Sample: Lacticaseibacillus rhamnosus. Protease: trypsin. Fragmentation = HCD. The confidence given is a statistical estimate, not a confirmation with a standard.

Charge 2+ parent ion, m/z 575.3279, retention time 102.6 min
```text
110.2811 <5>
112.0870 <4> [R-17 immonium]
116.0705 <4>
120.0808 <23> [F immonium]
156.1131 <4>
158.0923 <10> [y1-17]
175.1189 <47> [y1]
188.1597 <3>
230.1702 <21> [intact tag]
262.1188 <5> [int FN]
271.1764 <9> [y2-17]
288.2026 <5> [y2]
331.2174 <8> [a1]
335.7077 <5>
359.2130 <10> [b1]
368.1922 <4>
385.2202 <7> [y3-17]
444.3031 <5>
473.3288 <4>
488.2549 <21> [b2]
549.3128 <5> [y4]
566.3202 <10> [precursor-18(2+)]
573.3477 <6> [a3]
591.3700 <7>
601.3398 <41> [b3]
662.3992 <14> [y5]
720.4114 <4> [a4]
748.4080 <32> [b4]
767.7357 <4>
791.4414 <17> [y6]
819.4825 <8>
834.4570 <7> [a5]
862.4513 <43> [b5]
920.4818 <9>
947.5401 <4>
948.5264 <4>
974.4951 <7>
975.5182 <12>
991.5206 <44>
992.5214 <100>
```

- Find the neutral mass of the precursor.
  1148.641 Da. Working: subtract the proton mass 1.00728 from the m/z, then multiply by 2.

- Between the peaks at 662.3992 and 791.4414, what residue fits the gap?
  The residue matching the gap of 129.0422 is glutamate (E), residue mass 129.0426.

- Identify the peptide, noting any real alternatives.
  (tmt)-EELFNLR, probability 0.99

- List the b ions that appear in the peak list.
  b1, b2, b3, b4 and b5.